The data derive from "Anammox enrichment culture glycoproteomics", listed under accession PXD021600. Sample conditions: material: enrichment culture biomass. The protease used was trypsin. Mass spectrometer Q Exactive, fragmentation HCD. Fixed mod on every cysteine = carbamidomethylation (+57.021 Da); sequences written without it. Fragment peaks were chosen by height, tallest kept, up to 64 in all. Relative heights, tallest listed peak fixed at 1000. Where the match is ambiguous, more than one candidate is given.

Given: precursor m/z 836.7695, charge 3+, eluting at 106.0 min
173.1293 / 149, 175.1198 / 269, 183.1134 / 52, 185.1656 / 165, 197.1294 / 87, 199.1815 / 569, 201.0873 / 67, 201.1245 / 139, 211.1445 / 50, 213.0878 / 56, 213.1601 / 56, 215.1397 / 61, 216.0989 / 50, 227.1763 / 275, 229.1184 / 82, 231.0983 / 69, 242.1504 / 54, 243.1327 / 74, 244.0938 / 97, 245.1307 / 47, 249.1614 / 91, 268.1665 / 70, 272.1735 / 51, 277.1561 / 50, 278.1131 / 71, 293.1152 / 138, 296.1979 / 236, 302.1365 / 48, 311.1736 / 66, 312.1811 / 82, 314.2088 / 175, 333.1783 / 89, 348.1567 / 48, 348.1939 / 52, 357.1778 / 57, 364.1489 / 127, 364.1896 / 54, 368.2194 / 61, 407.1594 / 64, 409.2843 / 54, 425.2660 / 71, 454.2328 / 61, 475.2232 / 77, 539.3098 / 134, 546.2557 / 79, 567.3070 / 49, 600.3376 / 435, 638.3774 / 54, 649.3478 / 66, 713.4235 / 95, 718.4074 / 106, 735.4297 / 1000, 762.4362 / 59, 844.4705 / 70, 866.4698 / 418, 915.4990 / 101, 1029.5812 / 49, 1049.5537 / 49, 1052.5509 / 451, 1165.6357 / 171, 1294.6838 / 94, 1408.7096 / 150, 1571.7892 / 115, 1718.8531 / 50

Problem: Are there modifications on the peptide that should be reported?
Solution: No reportable modification.

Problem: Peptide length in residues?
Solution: It contains 20 residues.

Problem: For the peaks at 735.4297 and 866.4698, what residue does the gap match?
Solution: The separation is 131.0401, consistent with methionine (M) at residue mass 131.0405.

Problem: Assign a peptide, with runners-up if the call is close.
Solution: LLSLYEAFYNELWMPVNLHR
Chance of being right: 99%

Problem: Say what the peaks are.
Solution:
m/z 175.1198: y1
m/z 312.1811: y2
m/z 425.2660: y3
m/z 539.3098: y4
m/z 638.3774: y5
m/z 735.4297: y6
m/z 368.2194: y6++
m/z 866.4698: y7
m/z 1052.5509: y8
m/z 1165.6357: y9
m/z 1294.6838: y10
m/z 1408.7096: y11
m/z 1571.7892: y12
m/z 1718.8531: y13
m/z 227.1763: b2
m/z 314.2088: b3
m/z 718.4074: y6-NH3
m/z 296.1979: b3-H2O
m/z 409.2843: b4-H2O
m/z 199.1815: a2
m/z 173.1293: internal-LS-CO
m/z 183.1134: internal-LS-H2O
m/z 197.1294: internal-PV
m/z 201.0873: internal-EA
m/z 201.1245: internal-LS
m/z 216.0989: internal-NE-CO
m/z 244.0938: internal-NE
m/z 249.1614: internal-LY-CO
m/z 277.1561: internal-LY
m/z 278.1131: internal-YN
m/z 293.1152: internal-YE
m/z 311.1736: internal-PVN
m/z 348.1567: internal-EAF
m/z 357.1778: internal-NEL
m/z 364.1896: internal-SLY
m/z 407.1594: internal-YNE
Probably co-isolated: LQGHVNINTATEAQLAMLPGIGEK, charge 3, m/z 835.78; its peaks: b2 242.1504, y3 333.1783, y6 600.3376, b6 649.3478, y7 713.4235, y9 915.4990